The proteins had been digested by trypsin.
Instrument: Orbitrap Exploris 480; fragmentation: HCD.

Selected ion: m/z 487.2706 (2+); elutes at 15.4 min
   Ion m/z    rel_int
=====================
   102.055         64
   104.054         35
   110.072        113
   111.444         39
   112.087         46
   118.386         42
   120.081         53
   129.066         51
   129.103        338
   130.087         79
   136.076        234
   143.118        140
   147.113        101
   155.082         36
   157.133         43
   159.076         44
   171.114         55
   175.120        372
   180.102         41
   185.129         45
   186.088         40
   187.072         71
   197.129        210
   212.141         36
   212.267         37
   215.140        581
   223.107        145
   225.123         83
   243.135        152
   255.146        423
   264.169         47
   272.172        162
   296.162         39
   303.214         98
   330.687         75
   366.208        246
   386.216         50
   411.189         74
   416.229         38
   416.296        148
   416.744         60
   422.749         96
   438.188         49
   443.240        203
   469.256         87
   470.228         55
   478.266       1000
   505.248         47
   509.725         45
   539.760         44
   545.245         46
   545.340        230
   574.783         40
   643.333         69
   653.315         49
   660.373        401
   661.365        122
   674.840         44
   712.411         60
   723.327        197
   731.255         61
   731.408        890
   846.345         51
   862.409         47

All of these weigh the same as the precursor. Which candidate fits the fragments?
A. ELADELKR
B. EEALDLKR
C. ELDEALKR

Best fit: A

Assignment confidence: very strong
Peaks accounted for: y1 at 175.120 | y2 at 303.214 | y3 at 416.296 | y4 at 545.340 | y5 at 660.373 | y5 2+ at 330.687 | y6 at 731.408 | y6 2+ at 366.208 | y7 2+ at 422.749 | b2 at 243.135 | y4-H2O 2+ at 264.169 | y5-NH3 at 643.333 | b2-H2O at 225.123 | b3-H2O at 296.162 | b4-H2O at 411.189 | b6-H2O at 653.315 | a1 at 102.055 | a2 at 215.140 | p-H2O 2+ at 478.266 | internal LA-CO at 157.133 | internal AD-CO at 159.076 | internal LA at 185.129 | internal AD at 187.072 | imm. R-NH3 at 112.087